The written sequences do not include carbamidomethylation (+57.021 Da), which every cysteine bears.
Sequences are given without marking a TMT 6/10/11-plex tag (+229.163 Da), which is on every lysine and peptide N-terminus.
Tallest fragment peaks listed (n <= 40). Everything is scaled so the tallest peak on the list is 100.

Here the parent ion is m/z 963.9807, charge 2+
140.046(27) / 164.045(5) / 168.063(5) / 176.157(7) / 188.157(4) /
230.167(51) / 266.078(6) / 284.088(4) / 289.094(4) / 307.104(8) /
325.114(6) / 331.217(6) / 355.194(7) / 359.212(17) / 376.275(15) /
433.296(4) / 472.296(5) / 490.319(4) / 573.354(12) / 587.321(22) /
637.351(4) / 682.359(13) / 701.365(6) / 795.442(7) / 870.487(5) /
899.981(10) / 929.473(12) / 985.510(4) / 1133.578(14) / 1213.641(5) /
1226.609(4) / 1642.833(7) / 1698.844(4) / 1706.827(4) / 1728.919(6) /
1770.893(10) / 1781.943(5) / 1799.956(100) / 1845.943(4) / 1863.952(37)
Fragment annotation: y1 +K (376.275); y2 +N (490.319); y3 +M(+15.99) (637.351); b1 +E (359.212); b2 +I (472.296); b3 +D (587.321); b4 +N (701.365); b6 +LD (929.473); y3-CH4SO (573.354); b9-CH4SO (1226.609); a1 (331.217); whole tag (230.167)
Candidates:
#1 EIDNLDM(+15.99)VDM(+15.99)NK - 0.99
PTMs: oxidation on M7 and oxidation on M10; Elemental formula: C74[13C]8H137N17[15N]2O29S2; Calculated mass: 1925.9480 Da; Error: -0.6 ppm; Bond coverage: 8 of 11; Order taken from the database: L5-D6, M7-D9

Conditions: The sample analysed here came from Nematostella vectensis. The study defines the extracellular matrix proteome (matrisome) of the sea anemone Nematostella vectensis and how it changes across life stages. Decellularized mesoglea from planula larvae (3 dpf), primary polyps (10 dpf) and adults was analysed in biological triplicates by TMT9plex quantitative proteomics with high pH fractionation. The digestion used trypsin. Analysis was carried out on Q Exactive.